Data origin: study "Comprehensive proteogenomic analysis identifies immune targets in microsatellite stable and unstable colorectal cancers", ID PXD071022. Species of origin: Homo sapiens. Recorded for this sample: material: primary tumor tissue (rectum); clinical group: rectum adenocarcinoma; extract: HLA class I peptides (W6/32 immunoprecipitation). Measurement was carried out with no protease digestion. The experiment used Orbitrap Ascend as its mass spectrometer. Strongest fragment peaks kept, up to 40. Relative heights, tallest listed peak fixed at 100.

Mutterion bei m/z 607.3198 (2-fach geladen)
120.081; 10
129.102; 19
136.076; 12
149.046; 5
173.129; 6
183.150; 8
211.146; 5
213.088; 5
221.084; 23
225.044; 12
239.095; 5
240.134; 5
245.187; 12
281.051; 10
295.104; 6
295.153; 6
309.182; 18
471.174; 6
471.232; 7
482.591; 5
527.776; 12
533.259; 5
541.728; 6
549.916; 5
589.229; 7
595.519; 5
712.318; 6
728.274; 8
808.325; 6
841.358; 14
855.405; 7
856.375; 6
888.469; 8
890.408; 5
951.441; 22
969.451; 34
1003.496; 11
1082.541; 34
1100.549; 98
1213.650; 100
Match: LPDEEQEKLL
Match probability: 0.99
Could also be: none
Formula: C53H88N12O20; Theoretical neutral mass: 1212.6238 Da; Protein match: Ribosomal biogenesis protein LAS1L (LAS1L, Q9Y4W2); Organism: Homo sapiens; Order not fixed by the main ion series: E4-Q6
Interpreted peaks:
| m/z | ion |
|---|---|
| 1100.55 | y9 |
| 969.45 | b8 |
| 1082.54 | b9 |
| 951.44 | b8-18 |
| 841.36 | b7 |
| 245.19 | y2 |
| 1003.50 | y8 |
| 728.27 | int(PDEEQE) |
| 183.15 | a2 |
| 888.47 | y7 |
| 471.17 | int(PDEE) |
| 712.32 | b6 |
| 211.15 | b2 |
| 533.26 | b9-17^2+ |
| 213.09 | int(PD) |